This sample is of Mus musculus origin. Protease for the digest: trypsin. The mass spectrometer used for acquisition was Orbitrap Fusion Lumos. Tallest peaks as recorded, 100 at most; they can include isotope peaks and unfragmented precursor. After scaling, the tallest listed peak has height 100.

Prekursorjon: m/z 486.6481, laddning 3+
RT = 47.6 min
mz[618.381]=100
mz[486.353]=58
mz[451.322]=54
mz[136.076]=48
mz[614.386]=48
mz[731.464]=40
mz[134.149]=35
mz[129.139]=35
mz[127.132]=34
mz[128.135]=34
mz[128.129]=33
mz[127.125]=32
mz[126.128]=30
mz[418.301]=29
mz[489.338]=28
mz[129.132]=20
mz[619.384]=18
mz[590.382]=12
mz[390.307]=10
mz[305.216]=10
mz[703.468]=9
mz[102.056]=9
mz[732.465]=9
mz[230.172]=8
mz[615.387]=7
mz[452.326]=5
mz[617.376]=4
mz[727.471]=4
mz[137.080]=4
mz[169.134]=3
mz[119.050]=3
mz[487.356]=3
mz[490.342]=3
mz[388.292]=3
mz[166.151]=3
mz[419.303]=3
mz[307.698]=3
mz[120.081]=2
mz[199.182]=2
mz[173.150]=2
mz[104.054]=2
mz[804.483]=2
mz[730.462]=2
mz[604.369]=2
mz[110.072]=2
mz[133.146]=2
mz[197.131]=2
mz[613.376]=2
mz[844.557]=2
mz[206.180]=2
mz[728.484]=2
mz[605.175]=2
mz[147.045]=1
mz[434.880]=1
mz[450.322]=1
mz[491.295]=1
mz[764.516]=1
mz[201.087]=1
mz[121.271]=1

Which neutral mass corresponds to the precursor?
Multiplying (m/z − 1.00728) by 3 gives a neutral mass of 1456.922 Da.

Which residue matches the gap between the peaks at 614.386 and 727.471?
Subtraction gives 113.085, which matches the residue mass of leucine or isoleucine (L/I) (113.084).

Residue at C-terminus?
The residue is lysine (K).

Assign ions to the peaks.
immonium E 102.056; reporter 126.128; reporter 127.125; reporter 127.132; reporter 128.129; reporter 128.135; reporter 129.132; reporter 129.139; reporter 133.146; reporter 134.149; immonium Y 136.076; immonium Y 13C 137.080; int(AE) 201.087; tag ion 305.216; y(2)++ 307.698; a(1) 390.307; b(1) 418.301; b(1) 13C 419.303; y(1) 451.322; y(1) 13C 452.326; b(2) 489.338; b(2) 13C 490.342; a(3) 590.382; y(2) 614.386; y(2) 13C 615.387; b(3) 618.381; b(3) 13C 619.384; a(4) 703.468; y(3) 727.471; b(4) 731.464; b(4) 13C 732.465; b(5) 844.557

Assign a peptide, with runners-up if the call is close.
[TMTpro]-IAELIYK[TMTpro]
Match confidence: 95%